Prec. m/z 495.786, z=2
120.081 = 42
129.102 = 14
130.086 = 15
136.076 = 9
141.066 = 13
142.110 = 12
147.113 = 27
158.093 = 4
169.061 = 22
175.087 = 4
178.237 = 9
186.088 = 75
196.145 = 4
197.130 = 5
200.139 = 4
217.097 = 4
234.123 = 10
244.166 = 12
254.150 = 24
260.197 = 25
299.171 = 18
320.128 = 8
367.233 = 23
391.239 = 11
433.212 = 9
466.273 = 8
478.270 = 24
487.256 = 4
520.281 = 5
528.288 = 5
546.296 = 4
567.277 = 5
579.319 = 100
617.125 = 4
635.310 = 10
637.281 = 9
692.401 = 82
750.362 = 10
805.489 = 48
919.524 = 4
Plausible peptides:
1. ANLLTSMIK (prob. 0.99)
Modifications: none; Molecular formula: C43H79N11O13S; Theoretical neutral mass: 989.5580 Da; Cleavages seen: 8 of 8; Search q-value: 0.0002; Precursor neutral mass: 989.557 Da; Order not fixed by the main ion series: none
Fragment matches: y1 +K (147.113); y2 +I (260.197); y3 +M (391.239); y4 +S (478.270); y5 +T (579.319); y6 +L (692.401); y7 +L (805.489); y8 +N (919.524); b2 +AN (186.088); b3 +L (299.171); y1-H2O (129.102); y1-NH3 (130.086); b2-NH3 (169.061); a2 (158.093); int. TSM (320.128); int. LTSM (433.212)

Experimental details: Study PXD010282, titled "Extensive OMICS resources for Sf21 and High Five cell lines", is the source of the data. Organisms in this study: Spodoptera frugiperda and Trichoplusia ni. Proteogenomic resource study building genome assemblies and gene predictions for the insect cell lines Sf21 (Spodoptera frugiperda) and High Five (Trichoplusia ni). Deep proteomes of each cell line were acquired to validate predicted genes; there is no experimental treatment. Recorded for this sample: strain: High Five; material: cells; extract: tryptic peptides, high pH reversed-phase prefractionated; method: MaxQuant Andromeda peak list, HCD FTMS. The digest was prepared with trypsin. Note that fragments of known charge are reported as if singly charged.